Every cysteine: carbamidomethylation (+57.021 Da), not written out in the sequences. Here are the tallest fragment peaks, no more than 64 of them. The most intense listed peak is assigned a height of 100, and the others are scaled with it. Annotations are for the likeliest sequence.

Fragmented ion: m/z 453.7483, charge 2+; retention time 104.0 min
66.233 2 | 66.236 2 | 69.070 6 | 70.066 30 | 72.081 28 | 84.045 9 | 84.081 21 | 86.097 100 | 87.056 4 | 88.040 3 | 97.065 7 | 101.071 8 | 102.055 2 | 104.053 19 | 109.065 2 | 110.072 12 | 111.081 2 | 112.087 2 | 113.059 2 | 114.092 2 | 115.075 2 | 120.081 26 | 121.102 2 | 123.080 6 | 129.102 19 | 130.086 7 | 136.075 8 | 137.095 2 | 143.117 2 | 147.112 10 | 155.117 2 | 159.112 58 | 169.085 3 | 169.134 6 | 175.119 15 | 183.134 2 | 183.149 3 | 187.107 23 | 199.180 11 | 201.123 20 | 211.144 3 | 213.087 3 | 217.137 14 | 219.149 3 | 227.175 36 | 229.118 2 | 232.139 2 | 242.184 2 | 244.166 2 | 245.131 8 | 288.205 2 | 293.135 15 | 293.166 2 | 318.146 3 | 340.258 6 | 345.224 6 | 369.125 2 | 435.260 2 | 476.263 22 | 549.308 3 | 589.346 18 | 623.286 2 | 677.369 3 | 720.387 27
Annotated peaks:
72.081 → V immonium
86.097 → L/I immonium
104.053 → M immonium
112.087 → R-NH3 immonium
159.112 → a2
175.119 → y1
187.107 → b2
217.137 → internal-ML-CO
232.139 → y2
245.131 → internal-ML
318.146 → b3
345.224 → y3
476.263 → y4
589.346 → y5
720.387 → y6
Call: SVMLMLGR (0.99)
Modified residues: none
Elemental formula: C38H71N11O10S2
Theoretical neutral mass: 905.4827 Da
Precursor mass error: -0.7 ppm
Share of listed intensity explained: 51%
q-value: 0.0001
Taxon: Mus musculus
Residues the ladder does not order: S1-V2

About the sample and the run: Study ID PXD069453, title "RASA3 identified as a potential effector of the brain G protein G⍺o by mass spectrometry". The sample analysed here came from Mus musculus. Conditions of this sample: material: whole brain lysate immunoprecipitate; treatment: anti-Gαo IP, GTPγS; dose: 100 µM nucleotide; extract: gel plug in-gel tryptic digest. Proteins were cut into peptides with trypsin. The instrument used was Q Exactive Plus.